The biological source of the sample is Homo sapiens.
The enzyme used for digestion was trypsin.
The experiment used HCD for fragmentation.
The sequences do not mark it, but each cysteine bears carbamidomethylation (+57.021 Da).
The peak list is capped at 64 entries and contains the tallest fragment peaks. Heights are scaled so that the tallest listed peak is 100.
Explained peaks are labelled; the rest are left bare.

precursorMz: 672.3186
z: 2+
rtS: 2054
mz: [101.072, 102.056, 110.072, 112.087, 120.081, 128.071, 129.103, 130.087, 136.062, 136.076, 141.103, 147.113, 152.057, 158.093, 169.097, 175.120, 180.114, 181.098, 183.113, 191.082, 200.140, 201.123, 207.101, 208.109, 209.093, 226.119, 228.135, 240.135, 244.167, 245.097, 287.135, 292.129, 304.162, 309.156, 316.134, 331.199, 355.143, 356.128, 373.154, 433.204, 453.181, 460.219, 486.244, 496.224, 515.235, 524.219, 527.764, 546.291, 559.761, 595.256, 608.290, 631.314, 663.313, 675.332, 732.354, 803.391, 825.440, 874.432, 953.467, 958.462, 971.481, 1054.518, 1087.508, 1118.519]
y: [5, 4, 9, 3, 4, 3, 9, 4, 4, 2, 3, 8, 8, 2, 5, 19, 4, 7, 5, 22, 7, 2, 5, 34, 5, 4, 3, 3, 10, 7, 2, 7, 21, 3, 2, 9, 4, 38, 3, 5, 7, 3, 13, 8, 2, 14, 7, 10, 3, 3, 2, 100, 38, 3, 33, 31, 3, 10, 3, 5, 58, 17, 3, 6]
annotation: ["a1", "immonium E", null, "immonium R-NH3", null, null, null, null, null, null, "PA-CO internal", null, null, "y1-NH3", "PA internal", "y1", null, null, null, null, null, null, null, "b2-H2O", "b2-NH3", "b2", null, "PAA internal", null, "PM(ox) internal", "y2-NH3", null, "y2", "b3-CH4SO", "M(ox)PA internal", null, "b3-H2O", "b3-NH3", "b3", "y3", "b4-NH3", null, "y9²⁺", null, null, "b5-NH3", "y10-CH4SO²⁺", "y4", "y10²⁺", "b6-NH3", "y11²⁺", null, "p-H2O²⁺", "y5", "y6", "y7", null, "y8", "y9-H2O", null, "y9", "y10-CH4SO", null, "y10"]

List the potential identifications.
{"QPM(ox)PAAGELEER": "99%"}